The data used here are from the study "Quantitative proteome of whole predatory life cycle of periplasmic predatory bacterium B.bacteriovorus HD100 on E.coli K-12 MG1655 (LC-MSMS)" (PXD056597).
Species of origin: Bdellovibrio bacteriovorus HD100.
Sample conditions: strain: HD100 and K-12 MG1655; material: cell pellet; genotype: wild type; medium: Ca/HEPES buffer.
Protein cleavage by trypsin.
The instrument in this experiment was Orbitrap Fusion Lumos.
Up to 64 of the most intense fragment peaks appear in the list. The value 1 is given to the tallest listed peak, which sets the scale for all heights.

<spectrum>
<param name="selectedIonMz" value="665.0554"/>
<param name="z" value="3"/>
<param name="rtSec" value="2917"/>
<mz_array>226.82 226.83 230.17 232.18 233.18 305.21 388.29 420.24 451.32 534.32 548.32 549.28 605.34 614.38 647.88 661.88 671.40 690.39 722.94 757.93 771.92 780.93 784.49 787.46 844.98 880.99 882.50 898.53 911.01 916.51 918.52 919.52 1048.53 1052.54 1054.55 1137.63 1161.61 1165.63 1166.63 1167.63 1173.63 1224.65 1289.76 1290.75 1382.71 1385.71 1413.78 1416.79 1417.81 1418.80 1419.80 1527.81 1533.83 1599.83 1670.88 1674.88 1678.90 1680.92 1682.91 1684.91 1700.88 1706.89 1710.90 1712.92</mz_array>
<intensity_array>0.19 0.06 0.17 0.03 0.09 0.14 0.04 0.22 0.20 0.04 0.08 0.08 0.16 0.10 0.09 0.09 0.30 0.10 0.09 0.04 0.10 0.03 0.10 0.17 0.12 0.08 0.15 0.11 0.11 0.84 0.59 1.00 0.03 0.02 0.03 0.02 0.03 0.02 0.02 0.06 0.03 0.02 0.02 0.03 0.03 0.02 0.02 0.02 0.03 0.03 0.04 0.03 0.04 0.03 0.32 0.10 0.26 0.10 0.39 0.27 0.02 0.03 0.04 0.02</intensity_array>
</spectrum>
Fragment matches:
451.32	y1 +K[+304.2071]
614.38	y2 +Y
671.40	y3 +G
784.49	y4 +L
898.53	y5 +N
722.94	y8++ +GGK[+304.2071]
787.46	y9++ +E
420.24	b1 +[+304.2071]-D
549.28	b2 +E
548.32	b5++ +GGK[+304.2071]
605.34	b6++ +N
661.88	b7++ +L
690.39	b8++ +G
771.92	b9++ +Y
305.21	tag ion
Rank 1: [+304.2071]-DEGGK[+304.2071]NLGYK[+304.2071]
Confidence in the match: high
Close rivals: none close
Molecular formula: C70[13C]21H148N16[15N]6O26
Monoisotopic mass: 1992.1462 Da
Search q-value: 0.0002
From protein: Glutamine synthetase (glnA, Q6MR33)
Position in protein: 164-173
Order not shown by the fragments: G3-K5